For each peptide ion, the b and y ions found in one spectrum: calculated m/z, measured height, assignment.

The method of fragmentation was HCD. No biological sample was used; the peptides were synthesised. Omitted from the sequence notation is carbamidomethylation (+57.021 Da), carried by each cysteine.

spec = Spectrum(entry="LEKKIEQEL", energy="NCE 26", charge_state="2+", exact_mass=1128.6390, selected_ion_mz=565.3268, ms2=[(499.779, 999, "b8++"), (243.134, 812, "b2"), (887.520, 714, "y7"), (508.785, 636, "y8++"), (444.263, 483, "y7++"), (869.509, 422, "b7"), (741.451, 261, "b6"), (759.425, 245, "y6"), (1016.562, 199, "y8"), (612.408, 180, "b5"), (132.102, 129, "y1"), (435.258, 128, "b7++"), (998.552, 120, "b8"), (261.145, 117, "y2"), (499.324, 115, "b4"), (389.203, 92, "y3"), (518.246, 48, "y4"), (631.330, 44, "y5"), (371.229, 36, "b3")])

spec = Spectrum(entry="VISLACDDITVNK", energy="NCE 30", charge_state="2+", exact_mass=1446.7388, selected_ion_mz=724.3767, ms2=[(1235.594, 999, "y11"), (213.160, 984, "b2"), (964.440, 767, "y8"), (1035.478, 762, "y9"), (300.192, 594, "b3"), (461.272, 509, "y4"), (261.156, 435, "y2"), (147.113, 350, "y1"), (804.410, 323, "y7"), (689.383, 278, "y6"), (1148.562, 207, "y10"), (360.224, 193, "y3"), (574.356, 178, "y5"), (518.242, 144, "y9++"), (618.300, 125, "y11++"), (759.371, 120, "b7"), (484.313, 101, "b5")])

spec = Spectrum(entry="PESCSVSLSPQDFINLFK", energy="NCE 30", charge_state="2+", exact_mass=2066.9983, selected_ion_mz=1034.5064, ms2=[(1121.599, 999, "y9"), (1208.631, 779, "y10"), (1408.747, 737, "y12"), (227.103, 500, "b2"), (314.135, 487, "b3"), (521.308, 479, "y4"), (1321.715, 348, "y11"), (294.181, 317, "y2"), (474.165, 297, "b4"), (561.197, 269, "b5"), (781.461, 262, "y6"), (660.266, 213, "b6"), (747.298, 179, "b7"), (947.414, 170, "b9"), (147.113, 146, "y1"), (634.392, 143, "y5"), (407.265, 140, "y3"), (860.382, 120, "b8"), (1594.848, 115, "y14"), (1507.816, 107, "y13"), (896.488, 89, "y7"), (1841.910, 65, "y16"), (1287.552, 51, "b12")])

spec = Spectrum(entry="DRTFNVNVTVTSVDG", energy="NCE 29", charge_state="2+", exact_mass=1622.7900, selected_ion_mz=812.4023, ms2=[(946.474, 999, "b8"), (1146.590, 958, "b10"), (1047.522, 669, "b9"), (524.265, 641, "b9++"), (847.406, 628, "b7"), (733.363, 562, "b6"), (1247.638, 476, "b11"), (478.214, 431, "y5"), (191.066, 399, "y2"), (473.741, 299, "b8++"), (424.206, 298, "b7++"), (1334.670, 287, "b12"), (290.135, 285, "y3"), (624.323, 252, "b11++"), (634.294, 239, "b5")])